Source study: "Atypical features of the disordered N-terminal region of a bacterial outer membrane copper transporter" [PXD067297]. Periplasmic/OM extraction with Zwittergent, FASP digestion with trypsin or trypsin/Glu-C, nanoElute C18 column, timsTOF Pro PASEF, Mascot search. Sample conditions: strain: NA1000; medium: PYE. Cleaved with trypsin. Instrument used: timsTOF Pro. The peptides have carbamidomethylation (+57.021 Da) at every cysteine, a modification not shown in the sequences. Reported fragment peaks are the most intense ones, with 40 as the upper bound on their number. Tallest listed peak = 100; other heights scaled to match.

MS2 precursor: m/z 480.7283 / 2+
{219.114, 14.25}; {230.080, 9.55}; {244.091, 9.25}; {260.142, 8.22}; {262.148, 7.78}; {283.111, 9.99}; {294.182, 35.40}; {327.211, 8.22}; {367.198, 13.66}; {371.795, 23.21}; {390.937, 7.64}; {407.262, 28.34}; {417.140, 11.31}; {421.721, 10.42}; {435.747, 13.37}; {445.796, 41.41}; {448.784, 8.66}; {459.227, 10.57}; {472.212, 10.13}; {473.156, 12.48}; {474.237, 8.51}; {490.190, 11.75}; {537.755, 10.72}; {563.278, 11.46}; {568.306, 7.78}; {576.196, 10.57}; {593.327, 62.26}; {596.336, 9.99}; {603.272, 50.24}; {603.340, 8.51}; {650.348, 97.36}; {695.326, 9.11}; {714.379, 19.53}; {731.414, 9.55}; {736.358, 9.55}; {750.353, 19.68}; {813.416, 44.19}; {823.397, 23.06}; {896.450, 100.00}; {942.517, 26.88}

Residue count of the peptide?
It contains 8 residues.

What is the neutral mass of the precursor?
Taking the proton mass 1.00728 off the m/z and then multiplying by 2 gives 959.442 Da.

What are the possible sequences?
M[Oxidation]YGGEIFK - confident

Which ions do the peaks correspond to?
244.091 = int. GGE | 260.142 = y4-NH3 2+ | 283.111 = a2 | 294.182 = y2 | 407.262 = y3 | 472.212 = prec-NH3 2+ | 490.190 = b5-CH4SO | 593.327 = y5 | 603.272 = b6-CH4SO | 650.348 = y6 | 813.416 = y7

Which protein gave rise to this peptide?
Branched-chain-amino-acid aminotransferase (ilvE, A0A0H3CB77), residues 46 to 53.

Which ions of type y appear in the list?
y2, y3, y5, y6 and y7.